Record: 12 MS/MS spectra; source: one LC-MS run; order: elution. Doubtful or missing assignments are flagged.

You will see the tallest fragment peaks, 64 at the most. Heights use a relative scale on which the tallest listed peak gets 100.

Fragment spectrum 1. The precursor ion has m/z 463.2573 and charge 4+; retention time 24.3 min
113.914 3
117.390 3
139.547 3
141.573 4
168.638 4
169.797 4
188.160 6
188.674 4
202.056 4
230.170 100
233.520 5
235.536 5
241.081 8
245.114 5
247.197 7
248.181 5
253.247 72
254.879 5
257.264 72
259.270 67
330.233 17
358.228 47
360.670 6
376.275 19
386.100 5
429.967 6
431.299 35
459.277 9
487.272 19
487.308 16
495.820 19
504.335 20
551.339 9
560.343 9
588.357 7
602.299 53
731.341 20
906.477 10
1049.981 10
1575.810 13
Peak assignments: 230.170 -> intact tag, 330.233 -> a1, 358.228 -> b1, 376.275 -> y1, 431.299 -> y3^2, 459.277 -> a2, 487.272 -> b2, 487.308 -> y2-NH3, 495.820 -> y4^2, 504.335 -> y2, 551.339 -> y5-H2O^2, 560.343 -> y5^2, 602.299 -> b3, 731.341 -> b4
Sequence: [TMT6plex]-QEDEEEK[TMT6plex]QK[TMT6plex]
Assignment confidence: secure, 99%
Elemental formula: C70[13C]12H135N16[15N]3O28 | Precursor error: -2.0 ppm | Observed mass: 1849.000 Da

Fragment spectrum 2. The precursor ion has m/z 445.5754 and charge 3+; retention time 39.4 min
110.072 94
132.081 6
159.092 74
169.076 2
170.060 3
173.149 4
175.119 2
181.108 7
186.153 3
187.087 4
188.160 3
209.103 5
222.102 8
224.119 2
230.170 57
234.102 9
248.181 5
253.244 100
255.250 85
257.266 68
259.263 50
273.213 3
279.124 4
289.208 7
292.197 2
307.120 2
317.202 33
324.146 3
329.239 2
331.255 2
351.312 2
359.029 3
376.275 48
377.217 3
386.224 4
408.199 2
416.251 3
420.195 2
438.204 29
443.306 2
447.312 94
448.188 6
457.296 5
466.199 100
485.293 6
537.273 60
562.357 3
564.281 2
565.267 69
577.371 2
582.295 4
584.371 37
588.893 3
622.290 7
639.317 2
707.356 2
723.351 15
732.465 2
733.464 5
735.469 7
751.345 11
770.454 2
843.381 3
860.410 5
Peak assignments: 110.072 -> Imm-H, 159.092 -> Imm-W, 181.108 -> internal HA-CO, 209.103 -> internal HA, 230.170 -> intact tag, 289.208 -> a1, 317.202 -> b1, 324.146 -> internal WH, 376.275 -> y1, 377.217 -> y4-NH3^2, 438.204 -> a2, 447.312 -> y2, 448.188 -> b2-H2O, 466.199 -> b2, 537.273 -> a3, 565.267 -> b3, 584.371 -> y3, 723.351 -> a4, 751.345 -> b4, 770.454 -> y4
Sequence: [+229.1629]-SC[+45.9877]VWHAK[+229.1629]
Assignment confidence: probable, 90%
Observed mass: 1333.704 Da

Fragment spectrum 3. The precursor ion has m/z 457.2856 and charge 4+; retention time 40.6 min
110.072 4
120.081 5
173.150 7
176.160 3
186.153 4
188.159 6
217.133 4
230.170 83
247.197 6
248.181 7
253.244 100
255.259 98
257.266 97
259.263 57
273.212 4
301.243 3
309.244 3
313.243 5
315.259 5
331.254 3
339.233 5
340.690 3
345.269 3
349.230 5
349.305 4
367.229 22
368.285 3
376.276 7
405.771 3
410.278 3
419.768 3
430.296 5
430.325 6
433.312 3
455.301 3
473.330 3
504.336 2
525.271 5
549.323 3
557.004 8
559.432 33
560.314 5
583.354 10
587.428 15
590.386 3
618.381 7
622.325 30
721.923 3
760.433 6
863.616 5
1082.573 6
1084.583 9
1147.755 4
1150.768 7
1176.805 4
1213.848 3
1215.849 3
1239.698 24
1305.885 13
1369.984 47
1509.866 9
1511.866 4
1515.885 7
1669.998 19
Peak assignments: 230.170 -> intact tag, 376.276 -> y1, 525.271 -> y2, 559.432 -> a1, 587.428 -> b1, 622.325 -> y3, 1239.698 -> y6
Sequence: [+229.1629]-K[+229.1629]PYK[+229.1629]PC[+45.9877]K[+229.1629]
Assignment confidence: probable, 90%
Observed mass: 1825.113 Da

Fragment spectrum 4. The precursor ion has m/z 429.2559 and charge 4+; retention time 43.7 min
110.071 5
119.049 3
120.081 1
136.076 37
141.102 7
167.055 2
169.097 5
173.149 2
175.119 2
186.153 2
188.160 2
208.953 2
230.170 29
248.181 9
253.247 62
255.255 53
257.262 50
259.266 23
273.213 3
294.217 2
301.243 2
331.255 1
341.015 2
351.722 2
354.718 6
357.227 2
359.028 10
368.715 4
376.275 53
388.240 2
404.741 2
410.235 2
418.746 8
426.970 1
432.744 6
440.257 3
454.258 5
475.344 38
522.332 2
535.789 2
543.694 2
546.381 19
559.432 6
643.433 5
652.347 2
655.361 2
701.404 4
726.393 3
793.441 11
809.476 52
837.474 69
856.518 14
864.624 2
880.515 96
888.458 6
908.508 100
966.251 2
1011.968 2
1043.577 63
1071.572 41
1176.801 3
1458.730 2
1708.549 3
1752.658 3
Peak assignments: 136.076 -> Imm-Y, 141.102 -> internal PA-CO, 169.097 -> internal PA, 230.170 -> intact tag, 294.217 -> b1^2, 368.715 -> b2^2, 376.275 -> y1, 410.235 -> b3-H2O^2, 475.344 -> y2, 546.381 -> y3, 559.432 -> a1, 643.433 -> y4, 809.476 -> a3, 837.474 -> b3, 880.515 -> a4, 908.508 -> b4, 1043.577 -> a5, 1071.572 -> b5
Sequence: [+229.1629]-K[+229.1629]C[+45.9877]TAYPAVK[+229.1629]
Assignment confidence: probable, 90%
Observed mass: 1712.994 Da

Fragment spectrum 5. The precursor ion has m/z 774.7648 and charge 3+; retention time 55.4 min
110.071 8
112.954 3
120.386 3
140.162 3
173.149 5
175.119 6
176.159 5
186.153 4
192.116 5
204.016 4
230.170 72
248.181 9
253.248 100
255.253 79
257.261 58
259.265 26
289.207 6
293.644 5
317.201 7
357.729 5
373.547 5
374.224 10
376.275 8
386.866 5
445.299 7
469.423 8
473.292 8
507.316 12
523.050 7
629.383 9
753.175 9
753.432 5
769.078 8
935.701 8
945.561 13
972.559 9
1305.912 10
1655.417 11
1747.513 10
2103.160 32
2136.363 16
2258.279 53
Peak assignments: 230.170 -> intact tag, 289.207 -> a1, 317.201 -> b1, 374.224 -> b2, 376.275 -> y1, 445.299 -> a3, 473.292 -> b3, 507.316 -> y2, 629.383 -> b5, 753.432 -> parent-CH4SO^3, 945.561 -> y6
Sequence: [TMT6plex]-SGVGVASM[Oxidation]GVMRPELVMK[TMT6plex]
Assignment confidence: uncertain, 55%
Lower-ranked matches: [TMT6plex]-SGVGVASMGVM[Oxidation]RPELVMK[TMT6plex], outside chance, 35%
Observed mass: 2321.273 Da

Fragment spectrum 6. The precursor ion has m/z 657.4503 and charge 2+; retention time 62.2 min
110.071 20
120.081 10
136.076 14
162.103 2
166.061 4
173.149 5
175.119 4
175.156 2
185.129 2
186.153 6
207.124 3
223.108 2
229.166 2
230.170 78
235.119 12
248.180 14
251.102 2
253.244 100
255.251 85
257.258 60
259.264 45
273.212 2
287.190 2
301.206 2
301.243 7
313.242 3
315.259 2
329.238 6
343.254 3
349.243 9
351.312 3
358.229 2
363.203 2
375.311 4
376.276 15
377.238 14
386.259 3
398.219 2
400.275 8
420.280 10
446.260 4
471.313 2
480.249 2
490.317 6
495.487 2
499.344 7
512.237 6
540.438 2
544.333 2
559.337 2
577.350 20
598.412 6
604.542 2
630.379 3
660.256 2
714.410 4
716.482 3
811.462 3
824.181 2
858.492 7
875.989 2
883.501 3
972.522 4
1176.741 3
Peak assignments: 230.170 -> intact tag, 301.243 -> a1, 329.238 -> b1, 376.276 -> y1, 400.275 -> b2, 490.317 -> y2, 499.344 -> b3, 598.412 -> b4, 716.482 -> y4
Sequence: [TMT6plex]-VAVVLLNK[TMT6plex]
Assignment confidence: probable, 90%
Elemental formula: C56[13C]8H114N12[15N]2O14 | Precursor error: +0.9 ppm | Observed mass: 1312.886 Da

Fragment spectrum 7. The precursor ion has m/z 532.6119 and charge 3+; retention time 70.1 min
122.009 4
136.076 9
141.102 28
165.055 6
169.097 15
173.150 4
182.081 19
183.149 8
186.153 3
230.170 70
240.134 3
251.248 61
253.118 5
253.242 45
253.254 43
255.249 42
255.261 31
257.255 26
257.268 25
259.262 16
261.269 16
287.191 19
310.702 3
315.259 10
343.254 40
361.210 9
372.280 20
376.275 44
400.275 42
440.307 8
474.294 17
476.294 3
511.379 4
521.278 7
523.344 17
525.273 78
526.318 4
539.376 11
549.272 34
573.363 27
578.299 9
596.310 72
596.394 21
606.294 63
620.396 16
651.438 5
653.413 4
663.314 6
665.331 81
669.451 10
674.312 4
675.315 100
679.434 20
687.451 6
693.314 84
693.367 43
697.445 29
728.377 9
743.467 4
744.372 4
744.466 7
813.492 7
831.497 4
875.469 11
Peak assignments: 141.102 -> internal PA-CO, 169.097 -> internal PA, 230.170 -> intact tag, 287.191 -> b1, 372.280 -> a2, 376.275 -> y1, 400.275 -> b2, 521.278 -> a3, 525.273 -> y2, 549.272 -> b3, 578.299 -> y3-H2O, 596.310 -> y3, 606.294 -> b4, 675.315 -> b5-H2O, 693.367 -> y4
Sequence: [+229.1629]-GLC[+45.9877]GSPLPAC[+45.9877]K[+229.1629]
Assignment confidence: probable, 90%
Observed mass: 1594.814 Da

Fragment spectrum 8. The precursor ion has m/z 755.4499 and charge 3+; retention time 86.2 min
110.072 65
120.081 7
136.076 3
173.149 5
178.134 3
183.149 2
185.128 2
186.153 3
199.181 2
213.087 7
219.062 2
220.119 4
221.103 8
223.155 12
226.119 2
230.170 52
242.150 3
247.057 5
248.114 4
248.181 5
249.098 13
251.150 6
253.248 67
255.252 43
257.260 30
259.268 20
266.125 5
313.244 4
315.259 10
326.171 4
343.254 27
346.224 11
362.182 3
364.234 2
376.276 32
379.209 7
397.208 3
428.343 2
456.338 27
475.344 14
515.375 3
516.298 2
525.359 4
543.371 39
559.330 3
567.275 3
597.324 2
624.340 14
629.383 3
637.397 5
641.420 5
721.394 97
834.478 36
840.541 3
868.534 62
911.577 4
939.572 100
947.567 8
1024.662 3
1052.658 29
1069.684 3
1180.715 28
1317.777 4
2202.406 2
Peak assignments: 110.072 -> Imm-H, 185.128 -> internal LA, 213.087 -> internal PD, 219.062 -> internal PC[+45.9877]-CO, 223.155 -> internal HI-CO, 230.170 -> intact tag, 242.150 -> internal IQ, 247.057 -> internal PC[+45.9877], 251.150 -> internal HI, 266.125 -> internal QH, 315.259 -> a1, 326.171 -> internal PDL, 343.254 -> b1, 364.234 -> internal HIL, 376.276 -> y1, 379.209 -> internal IQH, 397.208 -> internal PDLA, 428.343 -> a2, 456.338 -> b2, 475.344 -> y2, 515.375 -> a3, 525.359 -> b3-H2O, 543.371 -> b3, 624.340 -> y3, 721.394 -> y4, 834.478 -> y5, 840.541 -> a6, 868.534 -> b6, 911.577 -> a7, 939.572 -> b7, 947.567 -> y6, 1024.662 -> a8, 1052.658 -> b8, 1180.715 -> b9, 1317.777 -> b10
Sequence: [+229.1629]-ILSPDLAIQHILPC[+45.9877]VK[+229.1629]
Assignment confidence: probable, 90%
Observed mass: 2263.328 Da

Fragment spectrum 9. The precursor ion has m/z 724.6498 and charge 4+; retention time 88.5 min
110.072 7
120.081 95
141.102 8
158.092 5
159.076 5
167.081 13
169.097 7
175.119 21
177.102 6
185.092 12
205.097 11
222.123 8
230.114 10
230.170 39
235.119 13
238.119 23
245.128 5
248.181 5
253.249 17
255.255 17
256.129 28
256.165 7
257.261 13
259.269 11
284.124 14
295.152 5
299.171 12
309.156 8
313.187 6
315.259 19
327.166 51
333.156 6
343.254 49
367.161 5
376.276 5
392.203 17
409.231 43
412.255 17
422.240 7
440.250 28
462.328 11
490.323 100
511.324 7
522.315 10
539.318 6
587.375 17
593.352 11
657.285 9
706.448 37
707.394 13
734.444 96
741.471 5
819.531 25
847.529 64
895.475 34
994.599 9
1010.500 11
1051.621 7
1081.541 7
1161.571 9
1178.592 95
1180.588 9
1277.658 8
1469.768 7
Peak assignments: 110.072 -> Imm-H, 120.081 -> Imm-F, 141.102 -> internal PA-CO, 158.092 -> y1-NH3, 159.076 -> internal SA, 167.081 -> internal PS-H2O, 169.097 -> internal PA, 175.119 -> y1, 177.102 -> internal FG-CO, 185.092 -> internal PS, 205.097 -> internal FG, 230.114 -> internal SAA, 230.170 -> intact tag, 235.119 -> internal PH, 238.119 -> internal PSA-H2O, 245.128 -> internal FP, 256.129 -> internal PSA, 256.165 -> internal AAL, 284.124 -> internal PAD, 295.152 -> y2-NH3, 299.171 -> internal NAL, 315.259 -> a1, 327.166 -> internal PSAA, 333.156 -> internal FGQ, 343.254 -> b1, 392.203 -> y3-NH3, 409.231 -> y3, 440.250 -> internal PSAAL, 462.328 -> a2, 490.323 -> b2, 522.315 -> y4, 539.318 -> internal PSAALV, 587.375 -> b3, 593.352 -> y5, 706.448 -> a4, 707.394 -> y6, 734.444 -> b4, 819.531 -> a5, 847.529 -> b5, 895.475 -> y8, 994.599 -> b6, 1010.500 -> y9, 1051.621 -> b7, 1081.541 -> y10, 1161.571 -> y11-NH3, 1178.592 -> y11, 1277.658 -> y12
Sequence: [TMT6plex]-LFPFLFGQPSAALVPADSTNALPHR
Assignment confidence: secure, 99%
Elemental formula: C133[13C]4H208N33[15N]O35 | Precursor error: +1.9 ppm | Observed mass: 2894.570 Da

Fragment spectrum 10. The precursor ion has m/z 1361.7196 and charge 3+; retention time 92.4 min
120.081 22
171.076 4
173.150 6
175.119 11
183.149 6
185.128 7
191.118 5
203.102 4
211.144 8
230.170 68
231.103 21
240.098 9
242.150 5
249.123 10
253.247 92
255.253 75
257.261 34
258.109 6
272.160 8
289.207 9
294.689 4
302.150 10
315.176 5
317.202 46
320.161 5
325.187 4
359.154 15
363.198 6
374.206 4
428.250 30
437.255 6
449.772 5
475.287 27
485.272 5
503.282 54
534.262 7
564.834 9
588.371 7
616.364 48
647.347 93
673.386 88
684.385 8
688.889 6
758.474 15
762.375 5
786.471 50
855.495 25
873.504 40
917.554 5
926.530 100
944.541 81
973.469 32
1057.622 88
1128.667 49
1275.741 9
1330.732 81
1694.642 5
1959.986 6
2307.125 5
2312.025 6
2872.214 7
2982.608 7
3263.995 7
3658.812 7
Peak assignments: 120.081 -> Imm-F, 175.119 -> y1, 183.149 -> internal PL-CO, 185.128 -> internal AL, 211.144 -> internal PL, 230.170 -> intact tag, 240.098 -> internal EQ-H2O, 242.150 -> internal QI, 249.123 -> internal FT, 258.109 -> internal EQ, 272.160 -> internal ISA, 289.207 -> a1, 302.150 -> internal AFT-H2O, 317.202 -> b1, 320.161 -> internal AFT, 359.154 -> internal TEQ, 363.198 -> y3, 374.206 -> internal PLY, 475.287 -> a2, 485.272 -> b2-H2O, 503.282 -> b2, 534.262 -> y5, 588.371 -> a3, 616.364 -> b3, 647.347 -> y6, 673.386 -> b4, 684.385 -> internal DK[TMT6plex]PN, 758.474 -> a5, 762.375 -> y7, 786.471 -> b5, 855.495 -> b6-H2O, 873.504 -> b6, 926.530 -> b7-H2O, 944.541 -> b7, 973.469 -> y9, 1057.622 -> b8, 1128.667 -> b9, 1275.741 -> b10, 1330.732 -> y10
Sequence: [TMT6plex]-SWLGISALAFTEQIATSPLYTASDK[TMT6plex]PNDIGNSTR
Assignment confidence: secure, 99%
Elemental formula: C176[13C]8H290N44[15N]2O58 | Precursor error: +0.1 ppm | Observed mass: 4082.137 Da

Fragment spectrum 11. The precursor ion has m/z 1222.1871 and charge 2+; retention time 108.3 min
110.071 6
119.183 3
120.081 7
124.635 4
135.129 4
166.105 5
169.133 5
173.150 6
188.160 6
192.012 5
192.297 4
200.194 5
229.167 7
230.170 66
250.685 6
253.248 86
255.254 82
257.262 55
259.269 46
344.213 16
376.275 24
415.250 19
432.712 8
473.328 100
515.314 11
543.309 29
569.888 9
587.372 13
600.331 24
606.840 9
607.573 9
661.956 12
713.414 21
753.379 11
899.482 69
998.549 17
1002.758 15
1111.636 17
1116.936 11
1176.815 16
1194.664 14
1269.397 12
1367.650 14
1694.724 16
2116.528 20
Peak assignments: 230.170 -> intact tag, 344.213 -> b1, 376.275 -> y1, 415.250 -> b2, 473.328 -> y2, 515.314 -> a3, 543.309 -> b3, 587.372 -> y3, 600.331 -> b4, 713.414 -> b5, 899.482 -> b7, 998.549 -> b8, 1111.636 -> b9, 1194.664 -> b10-H2O
Sequence: [TMT6plex]-NAQGLADVLTEMLSALNPK[TMT6plex]
Assignment confidence: secure, 99%
Elemental formula: C101[13C]8H185N25[15N]2O33S | Precursor error: +1.6 ppm | Observed mass: 2442.360 Da

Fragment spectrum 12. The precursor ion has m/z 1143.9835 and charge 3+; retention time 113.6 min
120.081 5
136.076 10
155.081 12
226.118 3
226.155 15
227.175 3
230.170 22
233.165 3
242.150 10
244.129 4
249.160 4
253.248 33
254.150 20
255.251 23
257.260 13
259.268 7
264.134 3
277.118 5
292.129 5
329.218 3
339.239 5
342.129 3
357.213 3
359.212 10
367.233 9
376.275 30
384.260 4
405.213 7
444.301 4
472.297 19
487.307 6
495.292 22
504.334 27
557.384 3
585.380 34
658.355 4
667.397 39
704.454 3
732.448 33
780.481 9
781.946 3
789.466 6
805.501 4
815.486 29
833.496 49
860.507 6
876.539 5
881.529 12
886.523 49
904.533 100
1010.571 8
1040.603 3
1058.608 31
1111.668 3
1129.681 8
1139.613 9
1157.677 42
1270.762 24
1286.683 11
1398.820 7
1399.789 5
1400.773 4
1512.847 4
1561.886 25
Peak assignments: 120.081 -> Imm-F, 136.076 -> Imm-Y, 155.081 -> internal PG, 226.118 -> internal APG, 227.175 -> internal LL, 230.170 -> intact tag, 242.150 -> internal LQ, 244.129 -> internal SGV, 254.150 -> internal PGV, 264.134 -> internal QY-CO, 277.118 -> internal FE, 292.129 -> internal QY, 357.213 -> internal LSGV, 359.212 -> b1, 367.233 -> internal PGVL, 376.275 -> y1, 405.213 -> internal LQY, 444.301 -> a2, 472.297 -> b2, 487.307 -> y2-NH3, 495.292 -> internal PGVLQ, 504.334 -> y2, 557.384 -> a3, 585.380 -> b3, 658.355 -> internal PGVLQY, 667.397 -> y3, 704.454 -> a4, 732.448 -> b4, 780.481 -> y4, 805.501 -> a5, 815.486 -> b5-H2O, 833.496 -> b5, 876.539 -> a6, 881.529 -> y5, 886.523 -> b6-H2O, 904.533 -> b6, 1010.571 -> y6, 1040.603 -> b8-H2O, 1058.608 -> b8, 1129.681 -> a9, 1139.613 -> y7, 1157.677 -> b9, 1270.762 -> b10, 1286.683 -> y8, 1398.820 -> b11, 1512.847 -> y10, 1561.886 -> b12
Sequence: [TMT6plex]-ELLFTAPGVLQYLSGVILFEETLYQK[TMT6plex]
Assignment confidence: secure, 99%
Elemental formula: C158[13C]8H259N31[15N]2O44 | Precursor error: +1.0 ppm | Observed mass: 3428.929 Da

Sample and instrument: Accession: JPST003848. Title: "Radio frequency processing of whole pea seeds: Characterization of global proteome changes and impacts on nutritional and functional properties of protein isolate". Sample: Lathyrus oleraceus subsp. oleraceus. Sample conditions: material: seed protein isolate. The protein sample was treated with trypsin for digestion. Measurements were performed with Q Exactive as the instrument.